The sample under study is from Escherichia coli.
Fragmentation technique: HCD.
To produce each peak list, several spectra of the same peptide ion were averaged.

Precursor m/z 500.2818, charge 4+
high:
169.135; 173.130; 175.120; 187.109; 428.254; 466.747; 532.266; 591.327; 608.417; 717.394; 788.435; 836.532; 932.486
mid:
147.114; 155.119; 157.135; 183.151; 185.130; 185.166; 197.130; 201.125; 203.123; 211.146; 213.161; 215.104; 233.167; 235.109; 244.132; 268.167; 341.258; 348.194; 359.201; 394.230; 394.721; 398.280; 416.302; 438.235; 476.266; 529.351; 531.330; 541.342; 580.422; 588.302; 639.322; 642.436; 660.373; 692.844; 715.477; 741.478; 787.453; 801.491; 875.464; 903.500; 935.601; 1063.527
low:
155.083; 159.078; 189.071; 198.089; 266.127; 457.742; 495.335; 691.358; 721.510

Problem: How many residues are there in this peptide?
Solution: 19 residues in total.

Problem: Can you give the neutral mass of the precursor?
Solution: Evaluating 4 × (m/z − 1.00728) gives 1997.098 Da.

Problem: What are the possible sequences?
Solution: KLVGPLIDVMGSAGEDLKR
Posterior probability: 99%
Lower-ranked matches: none found

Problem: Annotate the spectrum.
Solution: 155.083 int GP | 159.078 int SA | 175.120 y1 | 183.151 int PL-CO | 185.166 int LV-CO | 187.109 int DV-CO | 189.071 int MG | 211.146 int PL | 213.161 int LV | 215.104 int DV | 268.167 int GPL | 341.258 b3 | 359.201 y6 2+ | 394.721 y7 2+ | 398.280 b4 | 416.302 y3 | 438.235 y8 2+ | 457.742 y9-H2O 2+ | 466.747 y9 2+ | 495.335 b5 | 531.330 y4 | 532.266 y10 2+ | 580.422 a6 | 608.417 b6 | 639.322 y12 2+ | 660.373 y5 | 717.394 y6 | 721.510 b7 | 788.435 y7 | 836.532 b8 | 875.464 y8 | 903.500 b18-H2O 2+ | 932.486 y9 | 935.601 b9 | 1063.527 y10

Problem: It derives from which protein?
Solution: Alanine--tRNA ligase (alaS, P00957), residues 333 to 351.

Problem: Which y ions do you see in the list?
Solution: y1, y3, y4, y5, y6, y7, y8, y9, y10 and y12.

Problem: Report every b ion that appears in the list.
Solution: b3, b4, b5, b6, b7, b8 and b9.

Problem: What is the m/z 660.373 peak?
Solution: The ion y5 gives the peak at m/z 660.373; it corresponds to the last 5 residues (EDLKR), charge 1+.